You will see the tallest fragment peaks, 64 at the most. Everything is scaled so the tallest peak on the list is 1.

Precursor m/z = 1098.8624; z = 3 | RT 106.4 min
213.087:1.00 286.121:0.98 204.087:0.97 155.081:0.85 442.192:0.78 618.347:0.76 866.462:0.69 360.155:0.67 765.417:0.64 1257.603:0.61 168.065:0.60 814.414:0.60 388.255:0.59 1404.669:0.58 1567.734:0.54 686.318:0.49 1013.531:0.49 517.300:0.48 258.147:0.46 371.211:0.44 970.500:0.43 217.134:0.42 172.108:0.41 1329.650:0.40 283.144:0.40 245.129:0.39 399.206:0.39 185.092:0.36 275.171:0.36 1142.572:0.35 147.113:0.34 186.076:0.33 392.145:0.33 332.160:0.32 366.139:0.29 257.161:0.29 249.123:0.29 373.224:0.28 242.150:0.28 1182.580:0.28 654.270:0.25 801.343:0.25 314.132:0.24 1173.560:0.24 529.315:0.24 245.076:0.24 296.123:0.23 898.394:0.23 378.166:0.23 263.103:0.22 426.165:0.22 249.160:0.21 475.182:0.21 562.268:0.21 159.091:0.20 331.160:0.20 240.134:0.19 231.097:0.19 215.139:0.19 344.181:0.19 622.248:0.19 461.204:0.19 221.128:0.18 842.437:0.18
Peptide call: GVKPFPSEQPDFPGMIYFDEFTFTELQK (secure, 99%)
PTMs: none; Calculated mass: 3293.5631 Da; Mass error: +0.7 ppm; Matched intensity: 58%; Measured neutral mass: 3293.565 Da; Residues the ladder does not order: G1-F5, P6-E8, P10-D11, P13-I16
Labelled peaks: 147.113 is y1, 257.161 is y2-H2O, 258.147 is y2-NH3, 275.171 is y2, 286.121 is internal PGM, 296.123 is internal PSE-H2O, 314.132 is internal PSE, 332.160 is internal FPS, 344.181 is internal TEL, 360.155 is internal PDF, 373.224 is internal KPF, 378.166 is internal EFT, 388.255 is y3, 392.145 is internal FDE, 399.206 is internal PGMI, 426.165 is internal YFD, 442.192 is internal PSEQ, 461.204 is internal FPSE, 517.300 is y4, 529.315 is b5, 562.268 is internal PGMIY, 618.347 is y5, 654.270 is internal PSEQPD, 686.318 is internal PFPSEQ, 765.417 is y6, 842.437 is b8, 866.462 is y7, 970.500 is b9, 1013.531 is y8, 1142.572 is y9, 1182.580 is b11, 1257.603 is y10, 1329.650 is b12, 1404.669 is y11, 1567.734 is y12

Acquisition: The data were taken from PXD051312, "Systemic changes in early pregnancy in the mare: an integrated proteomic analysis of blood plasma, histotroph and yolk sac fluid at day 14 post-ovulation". Species of origin: Equus caballus. Proteolysis: trypsin. Fragment ions were generated by HCD.